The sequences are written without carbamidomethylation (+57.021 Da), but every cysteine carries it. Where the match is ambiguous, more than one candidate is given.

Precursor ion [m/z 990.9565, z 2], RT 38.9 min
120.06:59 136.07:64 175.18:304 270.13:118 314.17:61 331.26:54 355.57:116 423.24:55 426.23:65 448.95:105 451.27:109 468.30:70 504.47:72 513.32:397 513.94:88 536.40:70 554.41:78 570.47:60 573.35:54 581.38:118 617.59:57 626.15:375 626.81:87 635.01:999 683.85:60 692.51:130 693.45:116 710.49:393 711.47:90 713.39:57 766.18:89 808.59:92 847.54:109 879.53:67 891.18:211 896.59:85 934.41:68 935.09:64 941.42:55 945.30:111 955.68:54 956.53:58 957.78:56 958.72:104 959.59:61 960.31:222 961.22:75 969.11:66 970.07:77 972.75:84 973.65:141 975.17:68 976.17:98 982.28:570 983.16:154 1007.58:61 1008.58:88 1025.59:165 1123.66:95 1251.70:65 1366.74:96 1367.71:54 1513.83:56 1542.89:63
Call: LSSYFDQDEADEIHRR
ID confidence: 99%
Molecular formula: C84H125N25O31
Calculated mass: 1979.8973 Da
Precursor mass error: +0.6 ppm
Bond coverage: 12 of 15
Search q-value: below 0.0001
Protein's organism: Toxoplasma gondii
Neutral mass: 1979.898 Da
Order taken from the database: F5-D6, Q7-D8, A10-D11
Peak identities: 120.06 F immonium, 136.07 Y immonium, 175.18 y1, 270.13 b3-H2O, 314.17 y2-NH3, 331.26 y2, 423.24 a4, 451.27 b4, 468.30 y3, 504.47 y8-H2O^2, 513.32 y8^2, 570.47 a5, 581.38 y4, 635.01 y10^2, 692.51 y11^2 or y5-H2O, 710.49 y5, 711.47 y5 13C, 713.39 b6, 766.18 y12^2, 847.54 y13^2, 879.53 y7-NH3, 891.18 y14^2, 896.59 y7, 934.41 y15^2, 956.53 b8, 982.28 precursor-H2O^2, 1007.58 y8-H2O, 1008.58 y8-NH3, 1025.59 y8, 1123.66 y9-NH3, 1251.70 y10-NH3, 1366.74 y11-NH3, 1367.71 y11-NH3 13C

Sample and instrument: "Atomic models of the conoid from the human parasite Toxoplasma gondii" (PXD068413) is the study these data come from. This one is from Toxoplasma gondii. The proteins had been digested by trypsin. Acquisition instrument: Orbitrap Eclipse. Fragment masses are of low resolution, good to about 0.5 m/z.